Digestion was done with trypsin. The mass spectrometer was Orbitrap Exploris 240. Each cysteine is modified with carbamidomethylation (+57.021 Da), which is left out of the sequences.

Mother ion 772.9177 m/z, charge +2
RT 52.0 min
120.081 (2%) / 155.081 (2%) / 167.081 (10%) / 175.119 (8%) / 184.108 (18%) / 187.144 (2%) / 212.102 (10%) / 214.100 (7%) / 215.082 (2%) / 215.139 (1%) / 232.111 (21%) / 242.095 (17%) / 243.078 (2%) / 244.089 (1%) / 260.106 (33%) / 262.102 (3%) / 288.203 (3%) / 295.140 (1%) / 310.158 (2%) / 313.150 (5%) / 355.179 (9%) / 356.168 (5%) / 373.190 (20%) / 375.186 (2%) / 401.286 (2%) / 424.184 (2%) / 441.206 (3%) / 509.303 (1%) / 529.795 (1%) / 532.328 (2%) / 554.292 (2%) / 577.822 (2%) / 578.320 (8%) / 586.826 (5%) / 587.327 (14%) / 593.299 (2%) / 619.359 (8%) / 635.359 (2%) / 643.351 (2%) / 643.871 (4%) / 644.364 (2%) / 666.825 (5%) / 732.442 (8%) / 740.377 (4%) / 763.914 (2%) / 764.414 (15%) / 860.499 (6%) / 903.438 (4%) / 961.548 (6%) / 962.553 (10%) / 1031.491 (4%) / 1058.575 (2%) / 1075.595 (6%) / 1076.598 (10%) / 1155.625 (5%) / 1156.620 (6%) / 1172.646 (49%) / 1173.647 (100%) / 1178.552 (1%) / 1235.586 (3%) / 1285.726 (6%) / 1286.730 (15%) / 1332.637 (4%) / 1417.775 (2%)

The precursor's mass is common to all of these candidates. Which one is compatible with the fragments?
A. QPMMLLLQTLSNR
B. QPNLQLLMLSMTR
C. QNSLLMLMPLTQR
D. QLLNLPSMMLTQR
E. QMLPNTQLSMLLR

Candidate E, QMLPNTQLSMLLR.

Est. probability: 99%
Explained peaks:
* 175.12 = y1
* 288.20 = y2
* 401.29 = y3
* 532.33 = y4
* 619.36 = y5
* 732.44 = y6
* 860.50 = y7
* 961.55 = y8
* 1075.60 = y9
* 1172.65 = y10
* 586.83 = y10²⁺
* 1285.73 = y11
* 260.11 = b2
* 373.19 = b3
* 1058.58 = y9-NH3
* 1155.63 = y10-NH3
* 577.82 = y10-H2O²⁺
* 242.10 = b2-H2O
* 243.08 = b2-NH3
* 355.18 = b3-H2O
* 232.11 = a2
* 763.91 = precursor-H2O²⁺
* 184.11 = int(PN-CO)
* 212.10 = int(PN)
* 295.14 = int(PNT-H2O)
* 313.15 = int(PNT)
* 441.21 = int(PNTQ)
* 554.29 = int(PNTQL)
* 1156.62 = y10-NH3 M+1